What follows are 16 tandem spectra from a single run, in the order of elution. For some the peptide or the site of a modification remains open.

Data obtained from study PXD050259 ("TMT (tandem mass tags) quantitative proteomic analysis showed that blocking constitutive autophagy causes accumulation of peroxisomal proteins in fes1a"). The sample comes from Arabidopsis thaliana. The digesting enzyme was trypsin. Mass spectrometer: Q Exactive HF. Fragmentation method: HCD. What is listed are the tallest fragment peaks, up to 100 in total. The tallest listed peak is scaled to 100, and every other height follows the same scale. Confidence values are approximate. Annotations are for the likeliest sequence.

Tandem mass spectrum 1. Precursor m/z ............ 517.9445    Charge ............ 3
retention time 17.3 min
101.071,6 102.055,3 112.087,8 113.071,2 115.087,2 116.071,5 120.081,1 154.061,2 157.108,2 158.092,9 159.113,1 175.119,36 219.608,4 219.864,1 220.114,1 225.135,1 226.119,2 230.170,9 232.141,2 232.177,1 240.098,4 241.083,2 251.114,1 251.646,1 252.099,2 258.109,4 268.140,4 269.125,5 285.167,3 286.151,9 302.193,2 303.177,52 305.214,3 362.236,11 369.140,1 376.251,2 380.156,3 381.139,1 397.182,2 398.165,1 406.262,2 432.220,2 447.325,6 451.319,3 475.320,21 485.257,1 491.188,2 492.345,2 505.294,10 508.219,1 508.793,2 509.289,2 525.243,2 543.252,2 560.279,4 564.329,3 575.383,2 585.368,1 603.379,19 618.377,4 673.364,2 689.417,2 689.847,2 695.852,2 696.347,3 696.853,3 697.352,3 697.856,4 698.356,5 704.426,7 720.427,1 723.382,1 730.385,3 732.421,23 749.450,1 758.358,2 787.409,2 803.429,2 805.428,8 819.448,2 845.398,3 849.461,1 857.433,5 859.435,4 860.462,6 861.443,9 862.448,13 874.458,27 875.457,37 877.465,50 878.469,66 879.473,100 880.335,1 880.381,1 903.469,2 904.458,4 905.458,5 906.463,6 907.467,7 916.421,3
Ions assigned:
y1 +R 175.119
y4(2+) +NGR 251.646
b1 +(tmtpro)-A 376.251
b2 +E 505.294
b3 +I 618.377
b4 +A 689.417
y1-18 157.108
y1-17 158.092
y4-17 485.257
y7-17 758.358
y9-17 916.421
immonium E 102.055
immonium R-17 112.087
cleaved tag 305.214
ID: (tmtpro)-AEIASGSENGRR via the M+1 peak, 70%

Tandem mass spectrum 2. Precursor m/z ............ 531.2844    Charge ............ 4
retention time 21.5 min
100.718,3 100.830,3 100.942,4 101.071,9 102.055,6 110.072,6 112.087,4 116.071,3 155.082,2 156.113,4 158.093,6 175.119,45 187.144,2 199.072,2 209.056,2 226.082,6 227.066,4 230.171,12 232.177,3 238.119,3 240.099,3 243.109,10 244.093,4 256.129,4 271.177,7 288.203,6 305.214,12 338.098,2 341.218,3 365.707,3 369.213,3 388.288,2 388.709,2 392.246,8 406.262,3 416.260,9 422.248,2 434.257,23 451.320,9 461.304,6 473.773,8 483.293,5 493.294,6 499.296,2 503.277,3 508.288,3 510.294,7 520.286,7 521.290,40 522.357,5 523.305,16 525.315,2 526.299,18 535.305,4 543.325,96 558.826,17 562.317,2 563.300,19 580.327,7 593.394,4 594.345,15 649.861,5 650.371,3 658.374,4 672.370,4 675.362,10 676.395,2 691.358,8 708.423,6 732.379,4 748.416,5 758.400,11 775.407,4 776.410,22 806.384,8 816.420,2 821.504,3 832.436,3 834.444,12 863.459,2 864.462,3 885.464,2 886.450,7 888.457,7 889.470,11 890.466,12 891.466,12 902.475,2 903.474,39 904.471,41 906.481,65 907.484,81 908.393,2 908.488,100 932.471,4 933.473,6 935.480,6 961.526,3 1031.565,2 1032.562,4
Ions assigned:
y1 +K(tmtpro) 451.320
y4(2+) +SHR 416.260
y5(2+) +D 473.773
y6(2+) +V 523.305
y7(2+) +A 558.826
y8(2+) +A 594.345
y9(2+) +Q 658.374
b1 +(tmtpro)-E 434.257
b2 +E 563.300
b3 +Q 691.358
b4 +D 806.384
y9-17(2+) 649.861
a1 406.262
a2 535.305
immonium Q 101.071
immonium E 102.055
immonium H 110.072
immonium R-17 112.087
cleaved tag 305.214
ID: (tmtpro)-EEQDQAAVDSHRK(tmtpro) via the M+1 peak, 99%

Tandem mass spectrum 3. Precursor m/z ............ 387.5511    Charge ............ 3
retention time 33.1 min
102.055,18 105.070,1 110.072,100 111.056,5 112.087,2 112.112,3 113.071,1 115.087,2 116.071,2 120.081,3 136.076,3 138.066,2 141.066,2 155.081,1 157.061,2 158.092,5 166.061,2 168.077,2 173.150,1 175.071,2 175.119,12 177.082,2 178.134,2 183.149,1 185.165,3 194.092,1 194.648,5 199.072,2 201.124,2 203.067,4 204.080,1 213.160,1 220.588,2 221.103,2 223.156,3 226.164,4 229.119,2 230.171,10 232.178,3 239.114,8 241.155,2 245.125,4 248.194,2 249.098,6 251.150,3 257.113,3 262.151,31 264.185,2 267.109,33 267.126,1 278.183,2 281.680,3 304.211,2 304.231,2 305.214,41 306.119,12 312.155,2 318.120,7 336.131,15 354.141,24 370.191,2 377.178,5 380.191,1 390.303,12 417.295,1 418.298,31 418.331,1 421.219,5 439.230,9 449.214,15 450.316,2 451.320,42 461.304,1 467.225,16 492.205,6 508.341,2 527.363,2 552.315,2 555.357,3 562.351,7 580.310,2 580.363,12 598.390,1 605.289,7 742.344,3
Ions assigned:
y1 +R 175.119
y2 +S 262.151
y3 +D 377.178
y4 +D 492.205
y5 +L 605.289
y6 +H 742.344
b1 +(tmtpro)-L 418.298
b2 +H 555.357
b2(2+) 278.183
y1-17 158.092
y2-17 245.125
a1 390.303
a2 527.363
immonium H 110.072
immonium R-17 112.087
cleaved tag 305.214
ID: (tmtpro)-LHLDDSR via the M+1 peak, 99%

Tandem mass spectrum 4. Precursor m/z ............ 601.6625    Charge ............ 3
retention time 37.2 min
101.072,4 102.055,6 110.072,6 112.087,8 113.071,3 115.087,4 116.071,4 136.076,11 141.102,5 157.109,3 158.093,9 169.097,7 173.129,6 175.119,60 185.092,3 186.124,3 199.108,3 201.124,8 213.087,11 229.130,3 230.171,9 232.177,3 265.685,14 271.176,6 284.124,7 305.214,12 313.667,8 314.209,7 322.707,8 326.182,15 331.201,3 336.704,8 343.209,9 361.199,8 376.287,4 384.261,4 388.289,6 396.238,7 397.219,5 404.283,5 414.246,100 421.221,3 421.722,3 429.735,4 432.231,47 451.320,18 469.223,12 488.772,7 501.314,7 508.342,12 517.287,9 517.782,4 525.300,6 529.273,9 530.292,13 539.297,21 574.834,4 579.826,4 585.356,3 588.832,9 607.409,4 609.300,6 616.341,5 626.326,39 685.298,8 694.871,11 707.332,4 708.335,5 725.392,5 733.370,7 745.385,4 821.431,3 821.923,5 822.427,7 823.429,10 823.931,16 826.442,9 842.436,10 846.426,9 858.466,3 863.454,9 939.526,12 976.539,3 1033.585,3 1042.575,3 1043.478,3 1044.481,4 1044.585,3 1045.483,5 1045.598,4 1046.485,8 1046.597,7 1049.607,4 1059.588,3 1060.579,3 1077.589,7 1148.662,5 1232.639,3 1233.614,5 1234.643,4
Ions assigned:
y1 +R 175.119
y3 +PA 343.209
y4 +A 414.246
y5 +D 529.273
y6 +P 626.326
y6(2+) 313.667
y7 +V 725.392
y8 +T 826.442
y9 +I 939.526
b3(2+) +(tmtpro)-RAE 331.201
b5 +SD 863.454
b5(2+) 432.231
b6 +I 976.539
b6(2+) 488.772
b7 +T 1077.589
b7(2+) 539.297
b8(2+) +V 588.832
b10(2+) +PD 694.871
y1-18 157.109
y1-17 158.093
y2-17 229.130
y3-17 326.182
y4-18 396.238
y4-17 397.219
y6-17 609.300
b5-17 846.426
b7-18(2+) 530.292
b8-18(2+) 579.826
internal AP-28 141.102
internal AP 169.097
internal TV-28 173.129
internal PD-28 185.092
internal TV 201.124
internal PD 213.087
internal PDA 284.124
internal ITV 314.209
immonium E 102.055
immonium R-17 112.087
cleaved tag 305.214
ID: (tmtpro)-RAESDITVPDAPAR via the M+1 peak, 99%

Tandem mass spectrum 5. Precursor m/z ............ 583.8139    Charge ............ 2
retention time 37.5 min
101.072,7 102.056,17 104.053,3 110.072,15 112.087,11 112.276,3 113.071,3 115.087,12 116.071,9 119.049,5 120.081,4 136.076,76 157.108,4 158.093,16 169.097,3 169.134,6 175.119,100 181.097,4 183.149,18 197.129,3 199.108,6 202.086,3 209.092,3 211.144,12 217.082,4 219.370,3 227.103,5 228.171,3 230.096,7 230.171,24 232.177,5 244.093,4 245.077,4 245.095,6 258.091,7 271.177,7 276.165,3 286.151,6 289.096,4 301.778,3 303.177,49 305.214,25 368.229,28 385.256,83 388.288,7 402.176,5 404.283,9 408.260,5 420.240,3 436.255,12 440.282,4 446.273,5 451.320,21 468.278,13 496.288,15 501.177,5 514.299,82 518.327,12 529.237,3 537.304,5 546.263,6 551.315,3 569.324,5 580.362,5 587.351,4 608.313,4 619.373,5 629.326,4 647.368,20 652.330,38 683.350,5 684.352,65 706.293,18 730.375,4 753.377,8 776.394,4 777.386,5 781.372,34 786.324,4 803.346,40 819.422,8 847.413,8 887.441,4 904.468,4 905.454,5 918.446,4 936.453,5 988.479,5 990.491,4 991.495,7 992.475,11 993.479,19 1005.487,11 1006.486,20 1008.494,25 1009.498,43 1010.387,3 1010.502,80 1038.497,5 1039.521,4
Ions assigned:
y1 +R 175.119
y3 +PI 385.256
y4 +E 514.299
y5 +D 629.326
y6 +T 730.375
b1 +(tmtpro)-M 436.255
b2 +T 537.304
b3 +D 652.330
b4 +E 781.372
y1-18 157.108
y1-17 158.093
y2-17 271.177
y3-17 368.229
y4-18 496.288
a1 408.260
a4 753.377
immonium E 102.056
immonium M 104.053
immonium R-17 112.087
cleaved tag 305.214
ID: (tmtpro)-MTDEPIR via the M+1 peak, 95%

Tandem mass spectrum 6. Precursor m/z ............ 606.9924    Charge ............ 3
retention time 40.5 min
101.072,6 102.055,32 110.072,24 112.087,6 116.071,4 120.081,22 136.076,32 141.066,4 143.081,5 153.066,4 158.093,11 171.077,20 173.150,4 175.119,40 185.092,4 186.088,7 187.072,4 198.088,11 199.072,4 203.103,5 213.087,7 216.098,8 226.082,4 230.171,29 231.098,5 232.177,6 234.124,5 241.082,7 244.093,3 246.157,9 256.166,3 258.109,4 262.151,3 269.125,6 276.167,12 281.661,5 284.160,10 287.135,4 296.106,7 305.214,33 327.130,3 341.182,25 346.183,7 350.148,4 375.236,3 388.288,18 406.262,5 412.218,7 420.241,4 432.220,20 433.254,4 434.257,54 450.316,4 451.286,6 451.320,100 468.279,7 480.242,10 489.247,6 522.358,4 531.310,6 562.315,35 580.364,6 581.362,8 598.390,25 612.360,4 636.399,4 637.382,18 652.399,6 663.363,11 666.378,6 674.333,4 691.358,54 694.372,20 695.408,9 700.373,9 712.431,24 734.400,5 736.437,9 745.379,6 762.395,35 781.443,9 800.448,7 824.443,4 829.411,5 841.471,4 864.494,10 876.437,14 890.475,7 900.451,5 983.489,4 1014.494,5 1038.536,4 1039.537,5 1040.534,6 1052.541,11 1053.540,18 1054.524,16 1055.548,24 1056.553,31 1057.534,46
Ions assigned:
y1 +K(tmtpro) 451.320
y2 +F 598.390
y3 +N 712.431
y4 +E 841.471
b1 +(tmtpro)-E 434.257
b2 +Q 562.315
b3 +E 691.358
b4 +A 762.395
b5 +N 876.437
y2-17 581.362
y3-17 695.408
y4-17 824.443
y6-17 1039.537
b3-17 674.333
a1 406.262
a3 663.363
a4 734.400
internal ANT-18 269.125
internal ANT 287.135
immonium Q 101.072
immonium E 102.055
immonium F 120.081
cleaved tag 305.214
y6-17 iso1 1040.534
ID: (tmtpro)-EQEANTENFK(tmtpro) via the M+1 peak, 99%

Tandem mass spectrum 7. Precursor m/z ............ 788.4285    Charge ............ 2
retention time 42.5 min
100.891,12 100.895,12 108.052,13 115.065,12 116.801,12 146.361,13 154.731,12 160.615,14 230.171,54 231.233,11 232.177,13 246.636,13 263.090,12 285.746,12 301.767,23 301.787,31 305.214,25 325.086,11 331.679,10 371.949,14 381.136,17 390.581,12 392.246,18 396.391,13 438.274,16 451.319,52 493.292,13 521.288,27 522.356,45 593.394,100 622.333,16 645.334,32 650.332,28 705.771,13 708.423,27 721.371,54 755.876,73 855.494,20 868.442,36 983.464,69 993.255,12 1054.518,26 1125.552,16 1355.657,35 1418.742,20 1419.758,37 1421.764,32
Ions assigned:
y1 +K(tmtpro) 451.319
y2 +A 522.356
y3 +A 593.394
y4 +N(deam) 708.423
y5 +F 855.494
b1 +(tmtpro)-S 392.246
b2 +E 521.288
b3 +E 650.332
b4 +A 721.371
b5 +F 868.442
b6 +N(deam) 983.464
b7 +A 1054.518
b8 +A 1125.552
a2 493.292
a3 622.333
cleaved tag 305.214
ID: (tmtpro)-SEEAFN(deam)AAK(tmtpro), 99%

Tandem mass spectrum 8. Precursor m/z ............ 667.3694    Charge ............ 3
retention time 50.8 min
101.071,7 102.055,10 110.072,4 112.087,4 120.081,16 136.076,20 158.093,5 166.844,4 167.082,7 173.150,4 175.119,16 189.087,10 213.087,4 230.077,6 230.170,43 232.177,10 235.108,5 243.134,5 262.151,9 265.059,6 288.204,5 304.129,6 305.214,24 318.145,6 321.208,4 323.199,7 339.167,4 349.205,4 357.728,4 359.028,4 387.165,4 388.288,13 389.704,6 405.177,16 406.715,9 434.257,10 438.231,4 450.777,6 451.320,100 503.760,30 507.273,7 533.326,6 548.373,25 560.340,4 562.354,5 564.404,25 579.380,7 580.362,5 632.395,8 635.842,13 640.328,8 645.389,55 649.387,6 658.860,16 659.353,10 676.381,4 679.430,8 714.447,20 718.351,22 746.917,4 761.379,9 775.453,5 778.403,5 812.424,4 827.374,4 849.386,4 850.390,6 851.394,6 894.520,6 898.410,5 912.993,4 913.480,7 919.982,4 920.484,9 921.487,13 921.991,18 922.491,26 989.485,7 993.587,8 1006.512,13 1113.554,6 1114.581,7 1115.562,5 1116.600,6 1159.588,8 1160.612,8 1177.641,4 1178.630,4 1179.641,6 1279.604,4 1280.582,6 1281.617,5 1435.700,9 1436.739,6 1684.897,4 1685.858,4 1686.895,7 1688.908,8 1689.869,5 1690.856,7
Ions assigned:
y1 +K(tmtpro) 451.320
y2 +L 564.404
y3 +D 679.430
y5 +SQ 894.520
y6 +V 993.587
y10(2+) 746.917
b2 +(tmtpro)-SD 507.273
b4 +RD 778.403
b4(2+) 389.704
b6 +LD 1006.512
b6(2+) 503.760
b10 1435.700
b10(2+) 718.351
b4-17 761.379
b6-17 989.485
internal DRD 387.165
immonium Q 101.071
immonium R-17 112.087
cleaved tag 305.214
ID: (tmtpro)-SDRDLDVSQDLK(tmtpro) via the M+1 peak, 99%

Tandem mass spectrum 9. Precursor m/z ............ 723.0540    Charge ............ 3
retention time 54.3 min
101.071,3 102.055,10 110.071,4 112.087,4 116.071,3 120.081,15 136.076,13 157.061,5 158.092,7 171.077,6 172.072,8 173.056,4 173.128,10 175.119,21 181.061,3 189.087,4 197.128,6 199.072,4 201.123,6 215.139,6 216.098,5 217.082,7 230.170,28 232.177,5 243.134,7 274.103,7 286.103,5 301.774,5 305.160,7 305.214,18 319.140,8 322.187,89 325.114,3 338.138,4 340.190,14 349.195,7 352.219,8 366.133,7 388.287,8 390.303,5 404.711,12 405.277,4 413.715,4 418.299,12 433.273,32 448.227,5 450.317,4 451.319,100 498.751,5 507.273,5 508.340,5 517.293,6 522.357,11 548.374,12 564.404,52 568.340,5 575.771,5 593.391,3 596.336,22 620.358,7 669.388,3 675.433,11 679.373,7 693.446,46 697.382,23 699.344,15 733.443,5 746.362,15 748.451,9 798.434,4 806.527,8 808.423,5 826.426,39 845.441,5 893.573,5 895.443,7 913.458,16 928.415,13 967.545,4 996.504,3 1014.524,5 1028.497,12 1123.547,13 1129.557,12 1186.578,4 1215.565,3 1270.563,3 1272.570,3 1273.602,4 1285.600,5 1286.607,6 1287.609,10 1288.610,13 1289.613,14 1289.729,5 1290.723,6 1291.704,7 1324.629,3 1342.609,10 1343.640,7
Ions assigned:
y1 +K(tmtpro) 451.319
y2 +I 564.404
y3 +E 693.446
y4 +I 806.527
b1 +(tmtpro)-Q 433.273
b2 +Y 596.336
b3 +T 697.382
b4 +E 826.426
b5 +S 913.458
y3-18 675.433
b3-18 679.373
b4-18 808.423
b5-18 895.443
b6-18 996.504
b10-18 1342.609
a1 405.277
a2 568.340
a3 669.388
a4 798.434
internal TDG 274.103
immonium Q 101.071
immonium E 102.055
immonium Y 136.076
cleaved tag 305.214
ID: (tmtpro)-QYTESTDGSSIEIK(tmtpro) via the M+1 peak, 99%

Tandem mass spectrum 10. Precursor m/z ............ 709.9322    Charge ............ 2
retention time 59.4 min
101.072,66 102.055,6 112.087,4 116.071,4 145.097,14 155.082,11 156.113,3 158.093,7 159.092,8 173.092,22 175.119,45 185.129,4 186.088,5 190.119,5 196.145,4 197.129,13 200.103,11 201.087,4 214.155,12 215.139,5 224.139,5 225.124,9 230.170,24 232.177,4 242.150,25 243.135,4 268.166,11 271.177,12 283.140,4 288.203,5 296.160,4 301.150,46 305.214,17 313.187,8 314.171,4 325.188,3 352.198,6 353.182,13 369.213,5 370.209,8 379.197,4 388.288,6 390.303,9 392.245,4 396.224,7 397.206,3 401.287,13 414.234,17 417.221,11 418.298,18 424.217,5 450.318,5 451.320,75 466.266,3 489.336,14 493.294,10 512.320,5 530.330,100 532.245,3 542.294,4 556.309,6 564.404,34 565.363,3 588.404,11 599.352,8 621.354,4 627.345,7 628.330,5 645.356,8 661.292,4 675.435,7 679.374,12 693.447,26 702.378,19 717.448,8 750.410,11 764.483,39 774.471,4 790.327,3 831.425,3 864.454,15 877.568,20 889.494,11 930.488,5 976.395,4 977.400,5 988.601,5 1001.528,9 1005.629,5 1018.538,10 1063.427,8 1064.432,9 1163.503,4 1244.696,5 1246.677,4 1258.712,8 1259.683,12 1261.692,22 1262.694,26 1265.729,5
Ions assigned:
y1 +K(tmtpro) 451.320
y2 +I 564.404
y3 +E 693.447
y4 +A 764.483
y5 +L 877.568
y6 +Q 1005.629
b2 +TA 173.092
b3 +Q 301.150
b4 +L 414.234
b5 +Q 542.294
y3-18 675.435
y6-17 988.601
b2-18 155.082
b3-18 283.140
b4-18 396.224
b4-17 397.206
a2 145.097
internal LAE-18 296.160
internal AQL 313.187
internal LAE 314.171
internal QLQ 370.209
immonium Q 101.072
immonium E 102.055
cleaved tag 305.214
ID: TAQLQLAEIK(tmtpro), 99%

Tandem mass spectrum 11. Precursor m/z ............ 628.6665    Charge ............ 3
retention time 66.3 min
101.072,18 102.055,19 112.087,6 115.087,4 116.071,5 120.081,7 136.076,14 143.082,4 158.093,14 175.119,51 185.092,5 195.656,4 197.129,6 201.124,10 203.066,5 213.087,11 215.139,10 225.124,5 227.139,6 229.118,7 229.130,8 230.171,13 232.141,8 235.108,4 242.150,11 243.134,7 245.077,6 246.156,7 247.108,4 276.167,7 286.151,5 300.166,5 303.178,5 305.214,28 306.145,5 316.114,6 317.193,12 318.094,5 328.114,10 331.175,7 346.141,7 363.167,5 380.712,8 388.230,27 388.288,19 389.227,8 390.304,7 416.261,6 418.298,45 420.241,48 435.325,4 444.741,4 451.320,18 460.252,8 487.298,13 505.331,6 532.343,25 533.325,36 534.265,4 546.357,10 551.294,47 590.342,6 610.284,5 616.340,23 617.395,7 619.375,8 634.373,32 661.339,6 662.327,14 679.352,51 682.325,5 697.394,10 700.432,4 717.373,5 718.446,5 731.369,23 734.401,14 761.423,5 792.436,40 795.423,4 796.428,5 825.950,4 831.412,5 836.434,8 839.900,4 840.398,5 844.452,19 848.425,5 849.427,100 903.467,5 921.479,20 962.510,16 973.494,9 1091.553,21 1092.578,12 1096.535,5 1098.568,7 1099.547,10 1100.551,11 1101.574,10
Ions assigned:
y1 +R 175.119
y2 +A 246.156
y3 +A 317.193
y4 +A 388.230
y5 +Y 551.294
y6 +Q 679.352
y7 +I 792.436
y8 +E 921.479
b1 +(tmtpro)-L 418.298
b2 +N 532.343
b3 +S 619.375
b4 +D 734.401
b5 +D 849.427
b6 +L 962.510
b7 +E 1091.553
y1-17 158.093
y2-17 229.130
y3-17 300.166
y5-17 534.265
y6-17 662.327
y8-18 903.467
b4-17 717.373
b5-18 831.412
a1 390.304
internal AA-28 115.087
internal AA 143.082
internal DL-28 201.124
internal SD 203.066
internal LE-28 215.139
internal LE-18 225.124
internal DL 229.118
internal YA 235.108
internal IQ 242.150
internal LE 243.134
internal YAA 306.145
internal SDD 318.094
internal QYA 363.167
immonium Q 101.072
immonium E 102.055
immonium R-17 112.087
immonium Y 136.076
cleaved tag 305.214
ID: (tmtpro)-LNSDDLEIQYAAAR via the M+1 peak, 99%

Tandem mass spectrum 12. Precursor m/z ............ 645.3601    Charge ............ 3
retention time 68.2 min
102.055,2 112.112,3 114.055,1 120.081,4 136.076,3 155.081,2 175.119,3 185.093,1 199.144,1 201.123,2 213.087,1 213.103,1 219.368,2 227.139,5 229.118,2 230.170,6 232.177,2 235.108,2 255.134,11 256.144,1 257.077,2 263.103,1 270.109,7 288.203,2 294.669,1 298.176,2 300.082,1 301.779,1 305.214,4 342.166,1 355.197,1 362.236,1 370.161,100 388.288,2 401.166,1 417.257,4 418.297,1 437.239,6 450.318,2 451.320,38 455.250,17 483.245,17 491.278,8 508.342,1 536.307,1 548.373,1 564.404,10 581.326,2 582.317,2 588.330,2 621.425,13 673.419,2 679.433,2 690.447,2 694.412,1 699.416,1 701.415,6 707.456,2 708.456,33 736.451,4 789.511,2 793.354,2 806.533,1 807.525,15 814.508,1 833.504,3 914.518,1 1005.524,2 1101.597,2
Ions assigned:
y1 +K(tmtpro) 451.320
y2 +L 564.404
y3 +D 679.433
y4 +G 736.451
y5 +P 833.504
y5(2+) 417.257
b1 +(tmtpro)-G 362.236
b2 +E 491.278
b3 +P 588.330
b4 +I 701.415
a4 673.419
internal GDP 270.109
internal LDGD 401.166
immonium E 102.055
cleaved tag 305.214
ID: (tmtpro)-GEPILDGDPGDLK(tmtpro), 99%

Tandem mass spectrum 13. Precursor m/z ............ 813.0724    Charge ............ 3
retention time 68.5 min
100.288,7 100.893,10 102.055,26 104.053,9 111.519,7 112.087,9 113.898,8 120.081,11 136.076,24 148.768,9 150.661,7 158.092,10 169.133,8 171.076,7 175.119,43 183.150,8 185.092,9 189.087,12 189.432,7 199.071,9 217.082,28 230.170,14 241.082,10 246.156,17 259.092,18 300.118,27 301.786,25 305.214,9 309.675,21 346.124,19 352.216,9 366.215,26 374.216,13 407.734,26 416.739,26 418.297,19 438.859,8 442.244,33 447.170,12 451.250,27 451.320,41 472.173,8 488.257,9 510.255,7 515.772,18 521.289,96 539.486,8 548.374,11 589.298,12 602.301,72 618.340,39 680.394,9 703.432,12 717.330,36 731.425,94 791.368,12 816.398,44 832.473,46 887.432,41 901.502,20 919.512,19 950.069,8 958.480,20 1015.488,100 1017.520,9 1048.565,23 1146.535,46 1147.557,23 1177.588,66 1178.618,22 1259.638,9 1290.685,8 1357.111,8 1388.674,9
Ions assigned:
y1 +R 175.119
y2 +A 246.156
y3 +Q 374.216
y4 +N 488.257
y5 +N 602.301
y6 +D 717.330
y7 +V 816.398
y8 +A 887.432
y9 +A 958.480
y10 +G 1015.488
y11 +M 1146.535
y12 +I 1259.638
y13 +E 1388.674
b2 +(tmtpro)-TD 521.289
b3 +P 618.340
b4 +I 731.425
b5 +T 832.473
b6 +S 919.512
b7 +E 1048.565
b8 +E 1177.588
b9 +I 1290.685
y1-17 158.092
b6-18 901.502
a4 703.432
internal TS-18 171.076
internal TS 189.087
internal SE-18 199.071
internal SE 217.082
internal EE-18 241.082
internal EE 259.092
internal SEE 346.124
internal TSEE 447.170
immonium E 102.055
immonium M 104.053
immonium R-17 112.087
cleaved tag 305.214
ID: (tmtpro)-TDPITSEEIMGAAVDNNQAR via the M+1 peak, 99%

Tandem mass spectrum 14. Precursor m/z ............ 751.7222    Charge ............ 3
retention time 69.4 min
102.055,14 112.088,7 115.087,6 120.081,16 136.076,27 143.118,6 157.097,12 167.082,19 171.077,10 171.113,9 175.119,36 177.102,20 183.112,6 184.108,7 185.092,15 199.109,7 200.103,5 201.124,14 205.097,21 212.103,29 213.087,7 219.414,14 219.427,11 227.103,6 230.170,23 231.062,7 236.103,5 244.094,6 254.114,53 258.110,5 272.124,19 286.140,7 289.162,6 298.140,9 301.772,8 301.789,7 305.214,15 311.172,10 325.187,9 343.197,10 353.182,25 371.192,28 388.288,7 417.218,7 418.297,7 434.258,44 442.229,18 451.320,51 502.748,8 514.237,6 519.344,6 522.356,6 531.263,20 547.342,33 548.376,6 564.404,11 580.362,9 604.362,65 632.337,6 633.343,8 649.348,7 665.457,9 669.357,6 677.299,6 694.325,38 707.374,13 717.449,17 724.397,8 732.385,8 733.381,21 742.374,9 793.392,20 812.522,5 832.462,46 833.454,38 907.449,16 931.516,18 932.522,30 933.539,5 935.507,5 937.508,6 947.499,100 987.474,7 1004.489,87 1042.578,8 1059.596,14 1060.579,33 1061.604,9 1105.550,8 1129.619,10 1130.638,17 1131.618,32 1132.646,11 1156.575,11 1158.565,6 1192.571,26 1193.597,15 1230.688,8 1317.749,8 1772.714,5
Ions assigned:
y1 +R 175.119
y2 +N 289.162
y3 +Q 417.218
y4 +N 531.263
y5 +Y 694.325
y6 +V 793.392
y8 +PN 1004.489
y8(2+) 502.748
y9 +T 1105.550
y10 +S 1192.571
b1 +(tmtpro)-E 434.258
b2 +I 547.342
b3 +G 604.362
b4 +L 717.449
b6 +DD 947.499
b7 +I 1060.579
y4-17 514.237
y5-17 677.299
y8-17 987.474
b7-18 1042.578
a2 519.344
internal IG-28 143.118
internal IG 171.113
internal IS-18 183.112
internal PN-28 184.108
internal TP 199.109
internal IS 201.124
internal PN 212.103
internal DD 231.062
internal GLD 286.140
internal PNV 311.172
immonium E 102.055
immonium R-17 112.088
immonium Y 136.076
cleaved tag 305.214
ID: (tmtpro)-EIGLDDISTPNVYNQNR via the M+1 peak, 99%

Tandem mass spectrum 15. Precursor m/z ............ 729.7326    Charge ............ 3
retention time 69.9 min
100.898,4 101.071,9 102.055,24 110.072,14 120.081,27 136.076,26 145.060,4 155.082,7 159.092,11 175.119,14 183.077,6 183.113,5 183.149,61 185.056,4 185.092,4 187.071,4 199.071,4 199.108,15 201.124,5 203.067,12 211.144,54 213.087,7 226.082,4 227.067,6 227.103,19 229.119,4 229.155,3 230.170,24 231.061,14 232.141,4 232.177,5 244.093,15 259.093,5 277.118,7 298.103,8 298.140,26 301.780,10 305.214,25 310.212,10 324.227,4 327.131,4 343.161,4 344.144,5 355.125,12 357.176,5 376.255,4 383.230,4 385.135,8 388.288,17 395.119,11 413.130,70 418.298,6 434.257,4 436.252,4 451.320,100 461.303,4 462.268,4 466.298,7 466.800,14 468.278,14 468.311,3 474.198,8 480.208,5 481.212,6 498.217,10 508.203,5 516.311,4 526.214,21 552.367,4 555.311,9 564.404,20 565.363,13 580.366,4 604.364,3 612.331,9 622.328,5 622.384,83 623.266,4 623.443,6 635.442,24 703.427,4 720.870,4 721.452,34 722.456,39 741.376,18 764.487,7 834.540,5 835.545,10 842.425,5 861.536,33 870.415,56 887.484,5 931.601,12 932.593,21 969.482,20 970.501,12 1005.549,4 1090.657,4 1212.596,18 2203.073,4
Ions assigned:
y1 +K(tmtpro) 451.320
y2 +I 564.404
y3 +A 635.442
y4 +E 764.487
y5 +P 861.536
b1 +(tmtpro)-Y 468.278
b2 +S 555.311
b3 +G 612.331
b4 +E 741.376
b5 +E 870.415
b6 +V 969.482
a5 842.425
internal PEA 298.140
internal VQD 343.161
internal EVQ 357.176
immonium Q 101.071
immonium E 102.055
immonium Y 136.076
cleaved tag 305.214
ID: (tmtpro)-YSGEEVQDLPEAIK(tmtpro) via the M+1 peak, 98%

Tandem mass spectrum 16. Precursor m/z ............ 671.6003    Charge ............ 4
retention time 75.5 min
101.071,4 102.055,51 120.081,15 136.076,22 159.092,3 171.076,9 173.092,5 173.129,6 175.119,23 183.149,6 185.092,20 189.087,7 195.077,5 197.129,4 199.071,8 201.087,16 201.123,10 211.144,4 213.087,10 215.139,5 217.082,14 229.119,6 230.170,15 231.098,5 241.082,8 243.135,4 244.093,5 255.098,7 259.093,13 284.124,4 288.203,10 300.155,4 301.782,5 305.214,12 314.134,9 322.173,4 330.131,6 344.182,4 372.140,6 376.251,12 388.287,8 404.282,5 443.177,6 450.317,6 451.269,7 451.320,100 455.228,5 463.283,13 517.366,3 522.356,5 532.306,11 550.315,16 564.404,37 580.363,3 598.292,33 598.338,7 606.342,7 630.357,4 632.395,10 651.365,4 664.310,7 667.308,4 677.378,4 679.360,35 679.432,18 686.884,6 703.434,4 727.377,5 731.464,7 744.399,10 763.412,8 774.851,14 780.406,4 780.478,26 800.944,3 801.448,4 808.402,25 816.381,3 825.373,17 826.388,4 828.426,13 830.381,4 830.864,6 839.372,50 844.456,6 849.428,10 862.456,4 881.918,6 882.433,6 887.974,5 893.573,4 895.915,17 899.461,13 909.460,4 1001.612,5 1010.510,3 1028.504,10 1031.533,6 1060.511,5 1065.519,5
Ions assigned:
y1 +K(tmtpro) 451.320
y2 +L 564.404
y3 +D 679.432
y4 +T 780.478
y5 +I 893.573
y10(2+) 744.399
y11(2+) +I 800.944
y12(2+) +S 844.456
y13(2+) +S 887.974
b1 +(tmtpro)-A 376.251
b2 +S 463.283
b3 +S 550.315
b4 +E 679.360
b5 +E 808.402
b3-18 532.306
a4 651.365
a5 780.406
immonium E 102.055
cleaved tag 305.214
y11(2+) iso1 801.448
ID: (tmtpro)-ASSEETSSIDTNELITDLK(tmtpro) plus a sodium ion in place of a proton (+21.982 Da), site not determined, 90%